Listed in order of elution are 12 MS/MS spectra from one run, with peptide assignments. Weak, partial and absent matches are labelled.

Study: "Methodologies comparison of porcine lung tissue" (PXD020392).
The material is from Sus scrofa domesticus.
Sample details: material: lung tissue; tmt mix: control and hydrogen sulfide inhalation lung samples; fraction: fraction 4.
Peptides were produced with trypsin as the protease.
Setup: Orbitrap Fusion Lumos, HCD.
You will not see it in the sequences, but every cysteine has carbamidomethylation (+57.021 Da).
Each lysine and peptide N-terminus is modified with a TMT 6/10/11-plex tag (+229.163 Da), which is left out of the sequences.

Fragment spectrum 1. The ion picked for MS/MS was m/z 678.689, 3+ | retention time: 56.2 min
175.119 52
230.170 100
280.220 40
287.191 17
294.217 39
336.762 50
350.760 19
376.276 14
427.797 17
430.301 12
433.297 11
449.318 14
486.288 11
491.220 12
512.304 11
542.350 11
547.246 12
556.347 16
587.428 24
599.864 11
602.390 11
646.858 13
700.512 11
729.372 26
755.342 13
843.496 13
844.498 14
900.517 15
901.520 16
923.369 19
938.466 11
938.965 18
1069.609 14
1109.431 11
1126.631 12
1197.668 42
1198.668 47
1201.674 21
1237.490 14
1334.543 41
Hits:
1) KIPGAGESSEENSDR 99%
PTMs: only the fixed ones
Chemical formula: C78[13C]8H142N22[15N]2O32
Calculated mass: 2033.0431 Da
Share of listed intensity explained: 44%
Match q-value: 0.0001
Assigned peaks: y1 +R = 175.12 | y4 +NSD = 491.22 | y8 = 923.37 | y10 +GE = 1109.43 | y12 +GA = 1237.49 | y13 +P = 1334.54 | b1 +K = 587.43 | b1^2+ = 294.22 | b2 +I = 700.51 | b2^2+ = 350.76 | b4^2+ +PG = 427.80 | b7^2+ +AGE = 556.35 | b8^2+ +S = 599.86 | tag ion = 230.17

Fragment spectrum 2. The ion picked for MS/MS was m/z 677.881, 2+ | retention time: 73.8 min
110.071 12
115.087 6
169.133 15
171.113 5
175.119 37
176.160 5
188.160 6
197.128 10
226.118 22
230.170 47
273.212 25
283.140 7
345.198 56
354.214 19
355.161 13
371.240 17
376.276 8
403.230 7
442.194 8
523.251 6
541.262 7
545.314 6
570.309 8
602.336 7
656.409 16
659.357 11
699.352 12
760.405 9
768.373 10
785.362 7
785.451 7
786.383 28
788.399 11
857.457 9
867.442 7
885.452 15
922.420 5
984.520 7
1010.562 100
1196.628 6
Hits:
1) DPQESVVPVR 99%
PTMs: only the fixed ones
Chemical formula: C56[13C]4H100N15[15N]O19
Calculated mass: 1353.7455 Da
Share of listed intensity explained: 76%
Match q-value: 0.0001
Assigned peaks: y1 +R = 175.12 | y3 +PV = 371.24 | y6 +SVV = 656.41 | y7 +E = 785.45 | y9 +PQ = 1010.56 | b1 +D = 345.20 | b3 +PQ = 570.31 | b4 +E = 699.35 | b5 +S = 786.38 | b6 +V = 885.45 | b7 +V = 984.52 | y3-17 = 354.21 | b5-18 = 768.37 | b6-18 = 867.44 | a6 = 857.46 | int. VP-28 = 169.13 | int. VP = 197.13 | int. PQ = 226.12 | int. PQE = 355.16 | int. PQES = 442.19 | int. PQESV = 541.26 | tag ion = 230.17
Likely interfering peptide: DLSGGEPQGAPTPVM(ox)THHEDLDR, 4+, precursor 676.83. Ions: y3 = 403.23 | b3 = 545.31 | b4 = 602.34 | b5 = 659.36 | b6 = 788.40

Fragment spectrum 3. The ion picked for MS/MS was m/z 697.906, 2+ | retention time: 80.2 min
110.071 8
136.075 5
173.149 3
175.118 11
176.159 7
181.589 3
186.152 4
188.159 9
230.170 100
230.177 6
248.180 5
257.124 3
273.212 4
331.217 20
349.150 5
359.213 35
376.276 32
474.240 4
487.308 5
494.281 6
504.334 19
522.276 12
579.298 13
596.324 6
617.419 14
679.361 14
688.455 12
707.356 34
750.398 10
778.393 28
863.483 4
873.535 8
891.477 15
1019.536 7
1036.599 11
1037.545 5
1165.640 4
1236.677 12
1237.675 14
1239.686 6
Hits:
1) EYGQALQK 99%
PTMs: only the fixed ones
Chemical formula: C57[13C]8H105N13[15N]2O18
Calculated mass: 1393.7971 Da
Share of listed intensity explained: 78%
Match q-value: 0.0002
Assigned peaks: y1 +K = 376.28 | y2 +Q = 504.33 | y3 +L = 617.42 | y4 +A = 688.46 | y6 +GQ = 873.54 | y7 +Y = 1036.60 | b1 +E = 359.21 | b2 +Y = 522.28 | b3 +G = 579.30 | b4 +Q = 707.36 | b5 +A = 778.39 | b6 +L = 891.48 | b7 +Q = 1019.54 | y2-17 = 487.31 | a1 = 331.22 | a2 = 494.28 | a4 = 679.36 | a5 = 750.40 | a6 = 863.48 | int. GQA = 257.12 | int. YGQ = 349.15 | immonium Y = 136.08 | tag ion = 230.17

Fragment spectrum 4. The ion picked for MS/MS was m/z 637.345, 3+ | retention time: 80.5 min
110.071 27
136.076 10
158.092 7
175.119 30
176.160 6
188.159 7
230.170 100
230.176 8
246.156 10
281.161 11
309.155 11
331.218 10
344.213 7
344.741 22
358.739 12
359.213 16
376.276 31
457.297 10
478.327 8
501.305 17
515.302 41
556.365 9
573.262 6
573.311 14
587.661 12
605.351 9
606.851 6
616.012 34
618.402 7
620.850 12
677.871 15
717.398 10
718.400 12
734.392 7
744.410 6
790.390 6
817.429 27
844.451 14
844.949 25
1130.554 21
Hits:
1) EKPTDM(ox)QNFGLR 90%
PTMs: oxidation on M6
Chemical formula: C77[13C]8H138N20[15N]2O25S
Calculated mass: 1909.0133 Da
Share of listed intensity explained: 47%
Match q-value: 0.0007
Assigned peaks: y1 +R = 175.12 | y6 = 734.39 | b1 +E = 359.21 | b2^2+ +K = 358.74 | b5^2+ +PTD = 515.30 | y1-17 = 158.09 | y7-64 = 817.43 | y10-64 = 1130.55 | a1 = 331.22 | p-64^3+ = 616.01 | tag ion = 230.17

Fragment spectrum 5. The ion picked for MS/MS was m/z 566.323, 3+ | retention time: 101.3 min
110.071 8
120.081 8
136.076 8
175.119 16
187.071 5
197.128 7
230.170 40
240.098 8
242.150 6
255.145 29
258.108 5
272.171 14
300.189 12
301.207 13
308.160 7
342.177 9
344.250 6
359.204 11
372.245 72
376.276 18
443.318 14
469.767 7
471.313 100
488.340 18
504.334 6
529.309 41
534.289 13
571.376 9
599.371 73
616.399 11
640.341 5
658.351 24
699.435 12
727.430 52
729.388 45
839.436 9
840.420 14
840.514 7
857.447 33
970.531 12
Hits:
1) AAVQQLQAEGLSPR 99%
PTMs: only the fixed ones
Chemical formula: C70[13C]4H126N21[15N]O23
Calculated mass: 1695.9471 Da
Share of listed intensity explained: 85%
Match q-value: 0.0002
Assigned peaks: y1 +R = 175.12 | y2 +P = 272.17 | y3 +S = 359.20 | y5 +GL = 529.31 | y6 +E = 658.35 | y7 +A = 729.39 | y8 +Q = 857.45 | y9 +L = 970.53 | b1 +A = 301.21 | b2 +A = 372.25 | b3 +V = 471.31 | b4 +Q = 599.37 | b5 +Q = 727.43 | b6 +L = 840.51 | y2-17 = 255.15 | y3-17 = 342.18 | y6-18 = 640.34 | y8-18 = 839.44 | y8-17 = 840.42 | a2 = 344.25 | a3 = 443.32 | a4 = 571.38 | a5 = 699.44 | int. EG = 187.07 | int. AEG-18 = 240.10 | int. QL = 242.15 | int. AEG = 258.11 | tag ion = 230.17

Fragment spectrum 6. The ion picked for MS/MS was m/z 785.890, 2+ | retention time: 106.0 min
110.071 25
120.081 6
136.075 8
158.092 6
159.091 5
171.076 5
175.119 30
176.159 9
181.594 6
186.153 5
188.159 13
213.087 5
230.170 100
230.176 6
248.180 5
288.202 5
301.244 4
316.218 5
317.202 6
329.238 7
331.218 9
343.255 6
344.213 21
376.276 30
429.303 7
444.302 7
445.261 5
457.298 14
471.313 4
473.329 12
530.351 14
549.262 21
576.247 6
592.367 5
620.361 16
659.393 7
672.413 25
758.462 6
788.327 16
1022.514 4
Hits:
1) NLYWTDTGTDR 99%
PTMs: only the fixed ones
Chemical formula: C66[13C]4H104N17[15N]O23
Calculated mass: 1569.7626 Da
Share of listed intensity explained: 49%
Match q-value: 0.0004
Assigned peaks: y1 +R = 175.12 | y5 = 549.26 | b1 +N = 344.21 | b2 +L = 457.30 | b3 +Y = 620.36 | b6 +WTD = 1022.51 | y1-17 = 158.09 | a1 = 316.22 | a2 = 429.30 | a3 = 592.37 | immonium Y = 136.08 | immonium W = 159.09 | tag ion = 230.17

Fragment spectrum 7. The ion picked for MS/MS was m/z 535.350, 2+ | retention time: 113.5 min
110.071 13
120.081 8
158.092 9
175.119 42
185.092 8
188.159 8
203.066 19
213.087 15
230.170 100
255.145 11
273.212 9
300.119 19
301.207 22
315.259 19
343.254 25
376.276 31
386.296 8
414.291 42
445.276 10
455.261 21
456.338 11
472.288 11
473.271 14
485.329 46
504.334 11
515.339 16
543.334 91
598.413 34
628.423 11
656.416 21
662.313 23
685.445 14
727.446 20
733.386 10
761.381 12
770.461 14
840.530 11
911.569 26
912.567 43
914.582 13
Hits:
1) LTIAGLPR 80%
Assigned peaks: y1 +R = 175.12 | y7 = 727.45 | b1 +L = 343.25 | b4 +TIA = 628.42 | b5 +G = 685.45 | y1-17 = 158.09 | y2-17 = 255.15 | a1 = 315.26 | tag ion = 230.17

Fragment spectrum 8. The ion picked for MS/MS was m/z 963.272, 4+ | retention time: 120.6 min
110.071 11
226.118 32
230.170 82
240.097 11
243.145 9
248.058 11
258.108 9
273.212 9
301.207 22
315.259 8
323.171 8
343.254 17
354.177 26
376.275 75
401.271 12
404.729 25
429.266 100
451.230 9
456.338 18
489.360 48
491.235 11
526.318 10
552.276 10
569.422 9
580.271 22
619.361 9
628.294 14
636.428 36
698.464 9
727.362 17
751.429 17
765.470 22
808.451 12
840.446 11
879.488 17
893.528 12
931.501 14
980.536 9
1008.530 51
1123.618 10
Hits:
1) AQPPQGAEPQQPQQHHVLISQVVTEQEFLK 90%
PTMs: only the fixed ones
Chemical formula: C166[13C]8H275N45[15N]2O51
Calculated mass: 3849.0579 Da
Share of listed intensity explained: 83%
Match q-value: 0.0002
Assigned peaks: y1 +K = 376.28 | y2 +L = 489.36 | y3 +F = 636.43 | y4 +E = 765.47 | y5 +Q = 893.53 | y7 +TE = 1123.62 | b1 +A = 301.21 | b2 +Q = 429.27 | b3 +P = 526.32 | b5 +PQ = 751.43 | b6 +G = 808.45 | b7 +A = 879.49 | b8 +E = 1008.53 | a1 = 273.21 | a2 = 401.27 | a8 = 980.54 | int. QP = 226.12 | int. EQ-18 = 240.10 | int. EQ = 258.11 | int. QPP = 323.17 | int. PQQ = 354.18 | int. QPPQ = 451.23 | int. PQQH = 491.24 | int. PPQGAE = 580.27 | int. PQQHH = 628.29 | int. PQQHHV = 727.36 | immonium H = 110.07 | tag ion = 230.17

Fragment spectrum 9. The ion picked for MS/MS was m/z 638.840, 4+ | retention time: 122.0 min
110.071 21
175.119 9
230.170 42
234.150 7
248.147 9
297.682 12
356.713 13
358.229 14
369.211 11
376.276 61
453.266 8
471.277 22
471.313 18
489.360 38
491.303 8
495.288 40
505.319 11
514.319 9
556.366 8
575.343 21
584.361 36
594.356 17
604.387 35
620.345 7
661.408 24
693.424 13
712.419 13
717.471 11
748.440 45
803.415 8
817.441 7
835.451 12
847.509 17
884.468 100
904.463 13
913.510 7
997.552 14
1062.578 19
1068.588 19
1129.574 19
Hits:
1) QHVVYGPWNLPQTGFSHLSR 90%
PTMs: only the fixed ones
Chemical formula: C115[13C]4H175N32[15N]O30
Calculated mass: 2551.3287 Da
Share of listed intensity explained: 27%
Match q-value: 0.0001
Assigned peaks: y1 +R = 175.12 | y7 = 803.42 | y8 +T = 904.46 | y10 +PQ = 1129.57 | b1 +Q = 358.23 | b2 +H = 495.29 | b2^2+ = 248.15 | b3 +V = 594.36 | b3^2+ = 297.68 | b4 +V = 693.42 | b6 +YG = 913.51 | immonium H = 110.07 | tag ion = 230.17
Likely interfering peptide: GPSLQGDLAVSGDIK, 3+, precursor 639.04. Ions: y1 = 376.28 | b3 = 471.28 | y2 = 489.36 | b4 = 584.36 | y3 = 604.39 | y4 = 661.41 | b5 = 712.42 | y5 = 748.44 | y6 = 847.51 | b7 = 884.47 | b8 = 997.55 | b9 = 1068.59

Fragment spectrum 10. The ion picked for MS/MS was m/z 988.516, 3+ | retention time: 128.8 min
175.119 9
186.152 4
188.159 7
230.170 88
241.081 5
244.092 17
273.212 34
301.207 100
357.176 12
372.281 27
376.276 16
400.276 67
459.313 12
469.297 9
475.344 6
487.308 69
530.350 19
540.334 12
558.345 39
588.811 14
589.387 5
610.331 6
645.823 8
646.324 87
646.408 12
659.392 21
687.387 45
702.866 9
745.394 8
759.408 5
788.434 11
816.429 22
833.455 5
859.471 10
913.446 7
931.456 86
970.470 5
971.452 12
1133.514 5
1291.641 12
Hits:
1) EKEESDDILEEGEENLGNVK 90%
PTMs: only the fixed ones
Chemical formula: C117[13C]12H210N27[15N]3O48
Calculated mass: 2962.5227 Da
Share of listed intensity explained: 27%
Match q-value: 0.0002
Assigned peaks: y1 +K = 376.28 | y2 +V = 475.34 | y3 +N = 589.39 | y4 +G = 646.41 | b6^2+ = 588.81 | b7 +D = 1291.64 | b7^2+ = 646.32 | b8^2+ +I = 702.87 | b9^2+ +L = 759.41 | tag ion = 230.17

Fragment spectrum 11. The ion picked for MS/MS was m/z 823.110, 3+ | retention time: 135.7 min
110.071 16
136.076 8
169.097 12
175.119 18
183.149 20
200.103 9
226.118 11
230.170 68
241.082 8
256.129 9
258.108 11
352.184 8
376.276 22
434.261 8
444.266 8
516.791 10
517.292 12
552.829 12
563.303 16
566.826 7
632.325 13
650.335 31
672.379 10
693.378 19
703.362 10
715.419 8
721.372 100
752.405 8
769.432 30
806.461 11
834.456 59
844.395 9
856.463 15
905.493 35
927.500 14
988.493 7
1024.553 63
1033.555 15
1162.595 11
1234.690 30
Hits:
1) GFESALAQEAPIPASPGALQQR 99%
PTMs: only the fixed ones
Chemical formula: C106[13C]4H176N29[15N]O34
Calculated mass: 2466.3070 Da
Share of listed intensity explained: 80%
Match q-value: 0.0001
Assigned peaks: y1 +R = 175.12 | y6 = 672.38 | y7 +P = 769.43 | y8 +S = 856.46 | y9 +A = 927.50 | y10 +P = 1024.55 | y12 +PI = 1234.69 | b2 +GF = 434.26 | b3 +E = 563.30 | b4 +S = 650.34 | b5 +A = 721.37 | b6 +L = 834.46 | b7 +A = 905.49 | b8 +Q = 1033.56 | b9 +E = 1162.60 | y7-17 = 752.41 | b4-18 = 632.33 | b5-18 = 703.36 | a5 = 693.38 | a6 = 806.46 | int. AP = 169.10 | int. AQ = 200.10 | int. PGA = 226.12 | int. PAS = 256.13 | int. QE = 258.11 | tag ion = 230.17

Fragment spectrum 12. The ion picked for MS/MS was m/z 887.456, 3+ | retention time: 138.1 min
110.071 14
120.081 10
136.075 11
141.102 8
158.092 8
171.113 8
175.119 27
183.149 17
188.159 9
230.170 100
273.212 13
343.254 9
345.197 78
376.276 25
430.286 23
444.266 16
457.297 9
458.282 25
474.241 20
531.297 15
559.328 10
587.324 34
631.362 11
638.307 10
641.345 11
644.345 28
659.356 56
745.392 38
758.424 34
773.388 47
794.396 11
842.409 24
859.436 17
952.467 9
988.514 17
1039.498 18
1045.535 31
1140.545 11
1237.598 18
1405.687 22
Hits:
1) DVSQVTEGPIPAPTSGTGVFQMGR 99%
PTMs: only the fixed ones
Chemical formula: C112[13C]4H187N30[15N]O38S
Calculated mass: 2659.3479 Da
Share of listed intensity explained: 57%
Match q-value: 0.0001
Assigned peaks: y1 +R = 175.12 | y5 = 638.31 | y7 +GV = 794.40 | y9 +GT = 952.47 | y10 +S = 1039.50 | y11 +T = 1140.55 | y12 +P = 1237.60 | y14 +PA = 1405.69 | b1 +D = 345.20 | b2 +V = 444.27 | b3 +S = 531.30 | b4 +Q = 659.36 | b5 +V = 758.42 | b7 +TE = 988.51 | b8 +G = 1045.54 | y1-17 = 158.09 | b4-18 = 641.35 | a4 = 631.36 | immonium F = 120.08 | tag ion = 230.17